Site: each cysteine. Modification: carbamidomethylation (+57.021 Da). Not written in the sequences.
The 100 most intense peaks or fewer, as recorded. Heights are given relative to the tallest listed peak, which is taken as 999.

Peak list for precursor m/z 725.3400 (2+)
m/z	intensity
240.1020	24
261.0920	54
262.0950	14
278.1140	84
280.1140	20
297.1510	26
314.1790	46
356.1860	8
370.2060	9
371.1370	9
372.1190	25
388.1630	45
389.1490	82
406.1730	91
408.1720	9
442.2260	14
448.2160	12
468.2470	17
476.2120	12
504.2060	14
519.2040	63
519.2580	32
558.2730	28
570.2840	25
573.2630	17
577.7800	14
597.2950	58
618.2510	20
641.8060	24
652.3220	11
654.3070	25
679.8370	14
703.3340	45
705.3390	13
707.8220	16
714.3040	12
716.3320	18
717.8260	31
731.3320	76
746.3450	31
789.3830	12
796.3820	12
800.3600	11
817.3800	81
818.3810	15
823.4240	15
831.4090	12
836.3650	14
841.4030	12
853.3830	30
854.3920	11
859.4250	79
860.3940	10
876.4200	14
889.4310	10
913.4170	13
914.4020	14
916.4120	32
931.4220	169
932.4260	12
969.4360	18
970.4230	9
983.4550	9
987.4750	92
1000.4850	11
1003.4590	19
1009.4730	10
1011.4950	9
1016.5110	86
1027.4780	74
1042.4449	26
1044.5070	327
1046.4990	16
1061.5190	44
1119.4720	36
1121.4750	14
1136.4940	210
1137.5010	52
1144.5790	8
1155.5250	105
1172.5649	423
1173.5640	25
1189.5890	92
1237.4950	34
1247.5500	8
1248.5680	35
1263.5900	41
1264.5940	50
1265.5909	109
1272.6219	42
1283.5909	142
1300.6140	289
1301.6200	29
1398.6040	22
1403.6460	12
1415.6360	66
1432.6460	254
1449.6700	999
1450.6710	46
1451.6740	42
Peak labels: 278.1140 y2 +QM, 406.1730 y3 +Q, 519.2580 y4 +I, 853.3830 y7 +GYN, 1136.4940 y10 +PGE, 1264.5940 y11 +K, 314.1790 b3 +GQK, 597.2950 b6 +PGE, 817.3800 b8 +GY, 931.4220 b9 +N, 1044.5070 b10 +I, 1172.5649 b11 +Q, 1300.6140 b12 +Q, 261.0920 y2-NH3, 388.1630 y3-H2O, 389.1490 y3-NH3, 836.3650 y7-NH3, 1119.4720 y10-NH3, 297.1510 b3-NH3, 800.3600 b8-NH3, 913.4170 b9-H2O, 914.4020 b9-NH3, 1027.4780 b10-NH3, 577.7800 b11-H2O^2, 1283.5909 b12-NH3, 641.8060 b12-H2O^2, 789.3830 a8, 1016.5110 a10, 1272.6219 a12, 716.3320 prec-H2O^2, 1449.6700 prec, 370.2060 IQQ internal, 448.2160 GYNI internal, 504.2060 PGEGY internal, 618.2510 PGEGYN internal, 262.0950 y2-NH3 13C, 818.3810 b8 13C, 854.3920 y7 13C, 932.4260 b9 13C, 1137.5010 y10 13C, 1173.5640 b11 13C, 1301.6200 b12 13C, 1450.6710 prec 13C, 1451.6740 prec 13C2
Leading candidate: GQKPGEGYNIQQM
Confidence: 99%
PTMs: none
Formula: C61H96N18O21S
Calculated mass: 1448.6718 Da
Backbone bonds with an ion: 8 of 12
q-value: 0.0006
Observed mass: 1448.665 Da
Peptide ends: one end was not made by the enzyme
Order taken from the database: G1-Q2, P4-E6, G7-Y8

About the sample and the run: The peptides result from digestion with trypsin. What were the spectra measured on? timsTOF Pro.